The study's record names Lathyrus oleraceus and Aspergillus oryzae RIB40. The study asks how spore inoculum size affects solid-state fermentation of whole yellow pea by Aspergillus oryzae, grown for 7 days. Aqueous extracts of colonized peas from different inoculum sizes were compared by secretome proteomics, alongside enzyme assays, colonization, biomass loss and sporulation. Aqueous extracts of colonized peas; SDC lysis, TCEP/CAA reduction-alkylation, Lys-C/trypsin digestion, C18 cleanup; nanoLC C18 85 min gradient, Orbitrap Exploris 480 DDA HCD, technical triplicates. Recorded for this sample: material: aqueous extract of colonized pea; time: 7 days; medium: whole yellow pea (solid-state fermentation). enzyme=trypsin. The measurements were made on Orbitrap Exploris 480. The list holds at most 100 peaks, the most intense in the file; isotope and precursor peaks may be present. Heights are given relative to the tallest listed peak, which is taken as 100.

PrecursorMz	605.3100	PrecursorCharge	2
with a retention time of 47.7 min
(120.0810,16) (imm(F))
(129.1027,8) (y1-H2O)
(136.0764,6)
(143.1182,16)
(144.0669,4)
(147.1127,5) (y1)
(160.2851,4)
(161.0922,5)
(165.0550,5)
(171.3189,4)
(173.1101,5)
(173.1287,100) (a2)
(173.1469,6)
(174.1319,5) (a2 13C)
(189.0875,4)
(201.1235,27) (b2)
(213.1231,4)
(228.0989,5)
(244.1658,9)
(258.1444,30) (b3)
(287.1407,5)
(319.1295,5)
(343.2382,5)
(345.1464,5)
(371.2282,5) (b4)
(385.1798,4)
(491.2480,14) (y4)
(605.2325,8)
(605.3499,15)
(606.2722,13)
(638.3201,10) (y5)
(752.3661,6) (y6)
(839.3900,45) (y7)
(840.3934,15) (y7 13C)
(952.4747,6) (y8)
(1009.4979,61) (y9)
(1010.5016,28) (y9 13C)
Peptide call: SIGISNFTQDK, firm, 99%
Modified residues: none | Molecular formula: C52H84N14O19 | Calculated mass: 1208.6037 Da | Backbone bonds with an ion: 7 of 10 | From protein: D-xylose reductase [NAD(P)H] (AO090023000749, Q2UGR1) | Residues: 156-166 | Neutral mass: 1208.605 Da | Order taken from the database: S1-I2, T8-D10